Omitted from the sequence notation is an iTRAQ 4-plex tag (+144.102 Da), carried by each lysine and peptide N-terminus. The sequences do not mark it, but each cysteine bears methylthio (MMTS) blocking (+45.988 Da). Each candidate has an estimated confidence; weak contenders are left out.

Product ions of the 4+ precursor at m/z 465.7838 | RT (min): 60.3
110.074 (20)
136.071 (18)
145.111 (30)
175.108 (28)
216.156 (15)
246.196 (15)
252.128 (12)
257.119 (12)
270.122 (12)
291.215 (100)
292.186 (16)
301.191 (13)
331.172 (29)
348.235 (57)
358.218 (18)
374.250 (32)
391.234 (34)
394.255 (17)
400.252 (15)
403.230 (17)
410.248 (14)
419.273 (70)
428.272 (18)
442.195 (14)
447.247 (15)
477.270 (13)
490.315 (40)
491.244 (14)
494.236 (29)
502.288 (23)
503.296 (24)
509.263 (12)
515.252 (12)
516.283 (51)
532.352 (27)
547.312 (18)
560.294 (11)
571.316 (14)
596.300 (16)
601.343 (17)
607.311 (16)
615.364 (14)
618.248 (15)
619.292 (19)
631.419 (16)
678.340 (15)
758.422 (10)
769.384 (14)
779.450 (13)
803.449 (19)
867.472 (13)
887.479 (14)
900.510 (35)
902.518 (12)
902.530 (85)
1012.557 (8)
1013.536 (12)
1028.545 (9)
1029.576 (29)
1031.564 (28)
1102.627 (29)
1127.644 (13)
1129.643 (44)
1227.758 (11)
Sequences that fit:
* VRKDDEVVVLAGK (prob. 0.99)
Modified residues: only the fixed ones
Formula: C74[13C]9H146N21[15N]3O23
Backbone bonds with an ion: 8 of 12
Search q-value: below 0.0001
Protein: Large ribosomal subunit protein uL24 (rplX, B5ELZ0)
Protein positions: 4-16
Measured neutral mass: 1859.106 Da
Annotated peaks:
y1+: 291.215
y2+: 348.235
b4++: 394.255
y3+: 419.273
b6++: 516.283
y4+: 532.352
b8++: 615.364
y5+: 631.419
b5+: 902.530
b6+: 1031.564

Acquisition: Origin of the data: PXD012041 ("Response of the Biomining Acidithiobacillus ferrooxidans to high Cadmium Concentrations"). Organism of origin: Acidithiobacillus ferrooxidans ATCC 53993. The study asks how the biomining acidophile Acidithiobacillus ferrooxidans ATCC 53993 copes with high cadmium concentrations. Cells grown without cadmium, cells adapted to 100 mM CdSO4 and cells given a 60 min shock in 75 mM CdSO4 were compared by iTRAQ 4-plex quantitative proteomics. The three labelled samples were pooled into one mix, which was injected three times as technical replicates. Sample details: strain: ATCC 53993; material: cells; itraq mix: control (114), adapted to 100 mM CdSO4 (115), 60 min shock in 75 mM CdSO4 (116). Proteins were subjected to digestion with trypsin. The instrument was TripleTOF 5600.